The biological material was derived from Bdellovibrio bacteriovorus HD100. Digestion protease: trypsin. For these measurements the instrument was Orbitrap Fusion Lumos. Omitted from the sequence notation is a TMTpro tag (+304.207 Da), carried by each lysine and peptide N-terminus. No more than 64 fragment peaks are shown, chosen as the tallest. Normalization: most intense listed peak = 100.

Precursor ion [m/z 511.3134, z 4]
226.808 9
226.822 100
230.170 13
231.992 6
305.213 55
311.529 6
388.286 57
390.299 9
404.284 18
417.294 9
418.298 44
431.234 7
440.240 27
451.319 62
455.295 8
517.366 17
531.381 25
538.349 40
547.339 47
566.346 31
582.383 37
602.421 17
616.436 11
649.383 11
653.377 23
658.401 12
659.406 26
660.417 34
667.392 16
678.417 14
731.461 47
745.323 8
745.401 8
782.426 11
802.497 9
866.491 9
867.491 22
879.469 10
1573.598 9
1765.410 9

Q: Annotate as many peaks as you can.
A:
* 451.32 = y1 +K
* 538.35 = y2 +S
* 653.38 = y3 +D
* 782.43 = y4 +E
* 879.47 = y5 +P
* 440.24 = y5^2
* 418.30 = b1 +L
* 547.34 = b2 +E
* 660.42 = b3 +I
* 731.46 = b4 +A
* 582.38 = b5^2 +K
* 431.23 = y5-18^2
* 390.30 = a1
* 659.41 = int(KPE)
* 305.21 = tag ion

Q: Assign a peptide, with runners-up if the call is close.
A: LEIAKPEDSK
Certainty: 0.99

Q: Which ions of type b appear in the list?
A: b1, b2, b3, b4 and b5.

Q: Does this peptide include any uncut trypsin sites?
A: It has none.